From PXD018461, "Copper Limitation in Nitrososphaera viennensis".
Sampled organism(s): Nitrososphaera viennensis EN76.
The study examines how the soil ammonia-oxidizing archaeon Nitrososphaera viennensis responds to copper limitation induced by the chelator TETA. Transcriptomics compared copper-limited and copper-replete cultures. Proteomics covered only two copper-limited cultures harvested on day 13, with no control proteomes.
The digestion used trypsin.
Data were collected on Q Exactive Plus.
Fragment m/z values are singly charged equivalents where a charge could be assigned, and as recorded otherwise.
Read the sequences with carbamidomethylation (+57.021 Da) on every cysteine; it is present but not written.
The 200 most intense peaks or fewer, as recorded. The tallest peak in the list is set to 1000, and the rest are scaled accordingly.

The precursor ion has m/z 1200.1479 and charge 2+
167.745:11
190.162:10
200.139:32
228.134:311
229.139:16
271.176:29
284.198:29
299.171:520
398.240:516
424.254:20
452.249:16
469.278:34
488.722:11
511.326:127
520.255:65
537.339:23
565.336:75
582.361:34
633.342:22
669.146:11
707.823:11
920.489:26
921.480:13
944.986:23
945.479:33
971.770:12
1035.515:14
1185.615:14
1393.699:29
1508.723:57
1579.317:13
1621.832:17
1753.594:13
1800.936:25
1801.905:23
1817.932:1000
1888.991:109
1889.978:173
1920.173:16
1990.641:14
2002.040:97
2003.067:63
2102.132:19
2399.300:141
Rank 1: NLAVIAPVIDTEKDSTVIGNMAK [high]
Modified residues: none | Calculated monoisotopic mass: 2398.2778 Da | Error: +1.5 ppm | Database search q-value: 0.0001 | Protein's organism: Nitrososphaera viennensis | Measured neutral mass: 2398.281 Da | Order not shown by the fragments: N1-L2, P7-I9, T11-K13, S15-V17, G19-K23
Assigned peaks: y5 520.255, y6 633.342, y9 920.489, y10 1035.515, y13 1393.699, y14 1508.723, y17 1817.932, y18++ 944.986, y19 2002.040, b2 228.134, b3 299.171, b4 398.240, b5 511.326, b6 582.361, b6-NH3 565.336, a2 200.139, a3 271.176, precursor 2399.300, internal-LAV 284.198, b2 isotope 229.139